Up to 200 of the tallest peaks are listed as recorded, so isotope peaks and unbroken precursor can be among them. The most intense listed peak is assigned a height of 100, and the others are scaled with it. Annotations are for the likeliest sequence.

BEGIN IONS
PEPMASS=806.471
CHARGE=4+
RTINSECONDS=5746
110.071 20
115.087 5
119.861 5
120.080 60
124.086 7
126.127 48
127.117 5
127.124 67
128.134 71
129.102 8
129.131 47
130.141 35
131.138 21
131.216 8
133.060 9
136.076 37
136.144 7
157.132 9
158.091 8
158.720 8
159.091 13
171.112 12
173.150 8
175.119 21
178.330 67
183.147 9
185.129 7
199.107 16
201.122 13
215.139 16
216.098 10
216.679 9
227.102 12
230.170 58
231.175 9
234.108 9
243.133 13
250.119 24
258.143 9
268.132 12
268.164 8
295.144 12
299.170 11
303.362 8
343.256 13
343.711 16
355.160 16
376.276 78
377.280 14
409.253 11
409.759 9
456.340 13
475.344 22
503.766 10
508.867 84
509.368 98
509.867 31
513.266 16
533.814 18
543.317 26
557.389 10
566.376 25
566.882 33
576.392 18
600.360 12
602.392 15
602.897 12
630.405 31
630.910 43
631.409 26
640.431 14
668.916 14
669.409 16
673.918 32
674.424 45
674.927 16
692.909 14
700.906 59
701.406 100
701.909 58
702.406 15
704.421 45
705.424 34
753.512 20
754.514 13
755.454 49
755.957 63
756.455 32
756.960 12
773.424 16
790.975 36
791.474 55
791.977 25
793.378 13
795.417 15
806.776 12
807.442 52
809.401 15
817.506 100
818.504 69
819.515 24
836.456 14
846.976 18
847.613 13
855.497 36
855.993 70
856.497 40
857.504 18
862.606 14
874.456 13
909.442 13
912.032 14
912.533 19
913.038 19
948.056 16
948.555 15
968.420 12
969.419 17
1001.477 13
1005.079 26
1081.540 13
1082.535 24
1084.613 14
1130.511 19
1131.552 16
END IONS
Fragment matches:
376.28: y_1 +K[TMT6plex]
508.87: y_5++
566.38: y_6++ +N[Deamidated]
630.41: y_8++ +GA
673.92: y_9++ +S
755.45: y_10++ +Y
790.98: y_11++ +A
855.50: y_12++ +E
912.03: y_13++ +I
343.26: b_1 +[TMT6plex]-I
456.34: b_2 +I
557.39: b_3 +T
704.42: b_4 +M[Oxidation]
817.51: b_5 +L
846.98: y_12-NH3++
753.51: b_5-CH4SO
1084.61: b_8-H2O
216.10: int(SGA)
299.17: int(INA)
513.27: int(PTSIN)
136.08: imm. Y
230.17: tag ion
126.13: tag reporter
127.12: tag reporter
128.13: tag reporter
129.13: tag reporter
130.14: tag reporter
131.14: tag reporter
231.18: tag ion iso1
377.28: y_1 iso1
509.37: y_5++ iso1
509.87: y_5++ iso2
566.88: y_6++ iso1
630.91: y_8++ iso1
631.41: y_8++ iso2
674.42: y_9++ iso1
674.93: y_9++ iso2
705.42: b_4 iso1
754.51: b_5-CH4SO iso1
755.96: y_10++ iso1
756.46: y_10++ iso2
756.96: y_10++ iso3
791.47: y_11++ iso1
791.98: y_11++ iso2
818.50: b_5 iso1
855.99: y_12++ iso1
856.50: y_12++ iso2
912.53: y_13++ iso1
913.04: y_13++ iso2
Peptide: [TMT6plex]-IITM[Oxidation]LPTSINAIEAYSGAN[Deamidated]GILK[TMT6plex]K[TMT6plex] [0.95]
Mods: a TMT 6/10/11-plex tag on the N-terminus, oxidation on M4, deamidation on N19, a TMT 6/10/11-plex tag on K23 and a TMT 6/10/11-plex tag on K24 | Molecular formula: C137[13C]12H251N30[15N]3O42S | Monoisotopic mass: 3221.8554 Da | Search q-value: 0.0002 | Protein: 3-hydroxyisobutyrate dehydrogenase, mitochondrial (HIBADH, P31937) | Precursor neutral mass: 3221.855 Da

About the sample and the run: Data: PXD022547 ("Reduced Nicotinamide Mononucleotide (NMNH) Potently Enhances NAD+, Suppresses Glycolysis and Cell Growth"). Species of origin: Homo sapiens. Conditions of this sample: material: cultured cells. The protein sample was treated with trypsin for digestion. The mass spectrometer used was Orbitrap Fusion Lumos, with HCD as the fragmentation method.